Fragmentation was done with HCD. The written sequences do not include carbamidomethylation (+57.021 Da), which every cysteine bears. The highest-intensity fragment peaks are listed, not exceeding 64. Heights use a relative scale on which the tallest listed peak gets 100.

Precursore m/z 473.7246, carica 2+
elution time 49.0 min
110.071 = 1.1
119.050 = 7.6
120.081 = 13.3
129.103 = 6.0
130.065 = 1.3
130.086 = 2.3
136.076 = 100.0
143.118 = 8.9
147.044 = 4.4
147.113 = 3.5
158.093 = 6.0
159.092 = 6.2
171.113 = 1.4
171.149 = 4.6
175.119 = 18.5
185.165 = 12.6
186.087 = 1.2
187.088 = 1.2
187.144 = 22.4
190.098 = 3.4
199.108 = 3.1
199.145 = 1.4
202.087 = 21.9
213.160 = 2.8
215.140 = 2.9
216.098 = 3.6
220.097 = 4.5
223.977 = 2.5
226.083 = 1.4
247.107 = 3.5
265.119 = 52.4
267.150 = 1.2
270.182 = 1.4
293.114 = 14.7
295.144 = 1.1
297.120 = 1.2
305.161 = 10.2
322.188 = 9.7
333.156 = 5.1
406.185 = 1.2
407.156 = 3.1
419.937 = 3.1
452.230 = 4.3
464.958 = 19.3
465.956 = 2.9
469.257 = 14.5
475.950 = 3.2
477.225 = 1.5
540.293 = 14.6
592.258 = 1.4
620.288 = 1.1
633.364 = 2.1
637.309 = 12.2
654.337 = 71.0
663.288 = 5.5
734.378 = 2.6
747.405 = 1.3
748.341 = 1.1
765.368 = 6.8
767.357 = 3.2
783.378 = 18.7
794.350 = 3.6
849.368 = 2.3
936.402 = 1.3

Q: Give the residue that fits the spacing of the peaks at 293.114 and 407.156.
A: The residue mass of asparagine (N) is 114.043, which matches the gap of 114.042.

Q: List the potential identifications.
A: YENAFFR (near certain)

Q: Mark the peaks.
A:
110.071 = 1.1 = unknown
119.050 = 7.6 = unknown
120.081 = 13.3 = F immonium
129.103 = 6.0 = unknown
130.065 = 1.3 = unknown
130.086 = 2.3 = unknown
136.076 = 100.0 = Y immonium
143.118 = 8.9 = unknown
147.044 = 4.4 = unknown
147.113 = 3.5 = unknown
158.093 = 6.0 = y1-NH3
159.092 = 6.2 = unknown
171.113 = 1.4 = unknown
171.149 = 4.6 = unknown
175.119 = 18.5 = y1
185.165 = 12.6 = unknown
186.087 = 1.2 = int. NA
187.088 = 1.2 = unknown
187.144 = 22.4 = unknown
190.098 = 3.4 = unknown
199.108 = 3.1 = unknown
199.145 = 1.4 = unknown
202.087 = 21.9 = unknown
213.160 = 2.8 = unknown
215.140 = 2.9 = unknown
216.098 = 3.6 = unknown
220.097 = 4.5 = unknown
223.977 = 2.5 = unknown
226.083 = 1.4 = unknown
247.107 = 3.5 = unknown
265.119 = 52.4 = a2
267.150 = 1.2 = int. FF-CO
270.182 = 1.4 = unknown
293.114 = 14.7 = b2
295.144 = 1.1 = int. FF
297.120 = 1.2 = unknown
305.161 = 10.2 = y2-NH3
322.188 = 9.7 = y2
333.156 = 5.1 = int. NAF
406.185 = 1.2 = unknown
407.156 = 3.1 = b3
419.937 = 3.1 = unknown
452.230 = 4.3 = y3-NH3
464.958 = 19.3 = unknown
465.956 = 2.9 = unknown
469.257 = 14.5 = y3
475.950 = 3.2 = unknown
477.225 = 1.5 = unknown
540.293 = 14.6 = y4
592.258 = 1.4 = unknown
620.288 = 1.1 = unknown
633.364 = 2.1 = unknown
637.309 = 12.2 = y5-NH3
654.337 = 71.0 = y5
663.288 = 5.5 = unknown
734.378 = 2.6 = unknown
747.405 = 1.3 = unknown
748.341 = 1.1 = unknown
765.368 = 6.8 = y6-H2O
767.357 = 3.2 = unknown
783.378 = 18.7 = y6
794.350 = 3.6 = unknown
849.368 = 2.3 = unknown
936.402 = 1.3 = unknown